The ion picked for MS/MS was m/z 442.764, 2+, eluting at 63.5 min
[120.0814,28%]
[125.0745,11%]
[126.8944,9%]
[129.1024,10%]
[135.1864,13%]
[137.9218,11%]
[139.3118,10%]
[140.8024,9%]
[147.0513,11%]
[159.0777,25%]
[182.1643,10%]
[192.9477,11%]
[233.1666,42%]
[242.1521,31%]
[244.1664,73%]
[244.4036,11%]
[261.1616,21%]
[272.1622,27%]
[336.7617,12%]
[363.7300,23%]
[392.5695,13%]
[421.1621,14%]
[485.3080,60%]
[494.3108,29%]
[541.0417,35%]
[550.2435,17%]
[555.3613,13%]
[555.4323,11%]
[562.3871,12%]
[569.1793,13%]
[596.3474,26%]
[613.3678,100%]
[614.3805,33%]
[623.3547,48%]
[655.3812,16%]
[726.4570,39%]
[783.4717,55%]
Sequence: TGLQLQPK, probability 99%
PTMs: none | Order taken from the database: L5-Q6, P7-K8
Fragment assignments:
[120.0814,28%] <unassigned>
[125.0745,11%] <unassigned>
[126.8944,9%] <unassigned>
[129.1024,10%] <y1-H2O>
[135.1864,13%] <unassigned>
[137.9218,11%] <unassigned>
[139.3118,10%] <unassigned>
[140.8024,9%] <unassigned>
[147.0513,11%] <unassigned>
[159.0777,25%] <b2>
[182.1643,10%] <unassigned>
[192.9477,11%] <unassigned>
[233.1666,42%] <unassigned>
[242.1521,31%] <internal-LQ>
[244.1664,73%] <y2>
[244.4036,11%] <unassigned>
[261.1616,21%] <unassigned>
[272.1622,27%] <b3>
[336.7617,12%] <unassigned>
[363.7300,23%] <y6^2>
[392.5695,13%] <unassigned>
[421.1621,14%] <unassigned>
[485.3080,60%] <y4>
[494.3108,29%] <unassigned>
[541.0417,35%] <unassigned>
[550.2435,17%] <unassigned>
[555.3613,13%] <unassigned>
[555.4323,11%] <unassigned>
[562.3871,12%] <unassigned>
[569.1793,13%] <unassigned>
[596.3474,26%] <y5-NH3>
[613.3678,100%] <y5>
[614.3805,33%] <unassigned>
[623.3547,48%] <b6-H2O>
[655.3812,16%] <unassigned>
[726.4570,39%] <y6>
[783.4717,55%] <y7>

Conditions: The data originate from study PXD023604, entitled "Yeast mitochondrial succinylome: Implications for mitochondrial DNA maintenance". organism=Saccharomyces cerevisiae. Mitoplast proteins acetone-precipitated, reduced, alkylated, trypsin-digested, oxidised with H2O2, C18 SPE; 5% kept for protein background, 95% enriched with anti-succinyllysine antibody resin; LC-MS/MS on LTQ Orbitrap Elite. Sample conditions: material: mitochondria (mitoplasts); genotype: wild type; extract: anti-succinyllysine enrichment. Proteolysis was carried out with trypsin. Acquisition: HCD on LTQ Orbitrap Elite.